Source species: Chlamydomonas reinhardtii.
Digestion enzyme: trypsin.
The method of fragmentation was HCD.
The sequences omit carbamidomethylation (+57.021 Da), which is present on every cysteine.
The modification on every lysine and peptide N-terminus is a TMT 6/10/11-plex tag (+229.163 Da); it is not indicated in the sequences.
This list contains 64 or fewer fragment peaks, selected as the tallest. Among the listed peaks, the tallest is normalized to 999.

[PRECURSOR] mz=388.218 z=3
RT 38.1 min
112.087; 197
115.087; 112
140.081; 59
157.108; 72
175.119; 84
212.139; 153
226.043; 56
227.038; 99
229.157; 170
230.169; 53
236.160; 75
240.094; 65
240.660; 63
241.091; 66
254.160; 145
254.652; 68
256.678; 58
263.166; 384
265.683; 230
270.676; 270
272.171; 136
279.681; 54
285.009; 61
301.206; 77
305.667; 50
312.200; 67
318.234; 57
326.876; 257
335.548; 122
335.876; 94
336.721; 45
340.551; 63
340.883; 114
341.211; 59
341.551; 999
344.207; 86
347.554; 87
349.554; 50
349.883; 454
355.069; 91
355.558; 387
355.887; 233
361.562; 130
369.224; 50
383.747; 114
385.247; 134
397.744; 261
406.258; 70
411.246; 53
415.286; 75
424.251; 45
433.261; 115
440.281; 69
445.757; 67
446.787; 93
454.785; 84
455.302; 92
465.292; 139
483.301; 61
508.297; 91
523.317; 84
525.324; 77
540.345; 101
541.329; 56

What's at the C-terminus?
R, that is, arginine.

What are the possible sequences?
1. ART[Phospho]PRPR [99%]

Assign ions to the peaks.
175.119  y_1
272.171  y_2
525.324  y_4
263.166  y_4 2+
301.206  b_1
229.157  b_2 2+
157.108  y_1-H2O
254.160  y_2-H2O
411.246  y_3-NH3
508.297  y_4-NH3
254.652  y_4-NH3 2+
440.281  b_2-NH3
540.345  b_3-H3PO4
270.676  b_3-H3PO4 2+
355.558  prec-H3PO4 3+
112.087  imm(R-NH3)
230.169  tag ion

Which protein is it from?
Uncharacterized protein (CHLRE_01g003532v5, A0A2K3E4V6), residues 872 to 878; number of other genes with the same peptide: 1.

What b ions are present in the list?
b1 and b2.